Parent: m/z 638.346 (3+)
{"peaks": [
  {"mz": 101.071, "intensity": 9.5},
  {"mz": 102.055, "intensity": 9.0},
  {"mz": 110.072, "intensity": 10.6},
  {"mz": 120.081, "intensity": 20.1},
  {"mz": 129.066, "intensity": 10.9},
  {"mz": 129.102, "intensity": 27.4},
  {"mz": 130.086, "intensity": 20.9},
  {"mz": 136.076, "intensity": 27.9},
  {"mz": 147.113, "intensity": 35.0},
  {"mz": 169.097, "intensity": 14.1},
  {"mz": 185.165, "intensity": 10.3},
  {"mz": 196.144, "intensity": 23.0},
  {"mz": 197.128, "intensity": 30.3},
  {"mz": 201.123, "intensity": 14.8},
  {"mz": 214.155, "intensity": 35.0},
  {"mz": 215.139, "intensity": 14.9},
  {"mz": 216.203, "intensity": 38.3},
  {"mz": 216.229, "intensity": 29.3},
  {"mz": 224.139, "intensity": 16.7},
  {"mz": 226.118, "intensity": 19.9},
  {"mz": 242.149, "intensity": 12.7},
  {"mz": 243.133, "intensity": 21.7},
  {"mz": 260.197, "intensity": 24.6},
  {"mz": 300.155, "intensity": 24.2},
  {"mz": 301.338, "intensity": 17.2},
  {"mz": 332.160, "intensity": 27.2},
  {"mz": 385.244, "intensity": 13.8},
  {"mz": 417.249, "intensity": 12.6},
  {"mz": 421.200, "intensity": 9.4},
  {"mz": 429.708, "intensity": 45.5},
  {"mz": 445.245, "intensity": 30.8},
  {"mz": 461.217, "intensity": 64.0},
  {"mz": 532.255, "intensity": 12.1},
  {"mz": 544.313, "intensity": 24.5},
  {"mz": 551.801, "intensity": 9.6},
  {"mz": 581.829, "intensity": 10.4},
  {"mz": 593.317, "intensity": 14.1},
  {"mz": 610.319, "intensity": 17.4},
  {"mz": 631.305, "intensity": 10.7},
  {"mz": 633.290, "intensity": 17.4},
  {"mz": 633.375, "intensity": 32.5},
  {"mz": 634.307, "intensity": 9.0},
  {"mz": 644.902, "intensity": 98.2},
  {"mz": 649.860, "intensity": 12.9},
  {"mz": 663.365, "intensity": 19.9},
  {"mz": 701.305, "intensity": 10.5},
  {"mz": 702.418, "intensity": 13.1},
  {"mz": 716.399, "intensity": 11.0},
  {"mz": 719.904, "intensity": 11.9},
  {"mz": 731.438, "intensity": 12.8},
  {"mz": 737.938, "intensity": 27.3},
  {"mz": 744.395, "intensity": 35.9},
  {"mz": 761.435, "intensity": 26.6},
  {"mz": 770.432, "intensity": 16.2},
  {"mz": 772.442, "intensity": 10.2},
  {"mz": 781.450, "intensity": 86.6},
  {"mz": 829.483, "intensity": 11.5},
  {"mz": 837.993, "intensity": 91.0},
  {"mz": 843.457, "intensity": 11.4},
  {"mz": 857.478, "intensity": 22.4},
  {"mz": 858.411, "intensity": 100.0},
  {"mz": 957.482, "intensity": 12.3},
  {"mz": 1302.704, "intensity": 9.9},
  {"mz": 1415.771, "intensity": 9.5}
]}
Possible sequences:
  LEGIPAYIVVPQTAPNCK, probability 99%
Mods: none
Intensity explained: 39%
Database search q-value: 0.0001
Protein match: Serine racemase (Srr, Q9QZX7)
Residues: 97-114
Neutral mass: 1912.016 Da
Peak assignments: 147.11 -> y1, 461.22 -> y4, 532.26 -> y5, 858.41 -> y8, 429.71 -> y8^2, 957.48 -> y9, 243.13 -> b2, 300.16 -> b3, 744.40 -> b7, 857.48 -> b8, 129.10 -> y1-18, 130.09 -> y1-17, 421.20 -> y8-17^2, 215.14 -> a2, 716.40 -> a7, 829.48 -> a8, 332.16 -> int(PAY), 445.25 -> int(IPAY), 544.31 -> int(PAYIV), 101.07 -> Q immonium, 102.06 -> E immonium, 136.08 -> Y immonium

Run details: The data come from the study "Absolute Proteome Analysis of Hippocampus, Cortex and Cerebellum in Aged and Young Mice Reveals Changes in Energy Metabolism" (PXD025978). The specimen is from Mus musculus. Sample details: strain: C57BL/10J; extract: SDS lysate, MED FASP LysC and trypsin digest. The peptides result from digestion with trypsin. Fragment spectra were generated by HCD and measured on Q Exactive HF.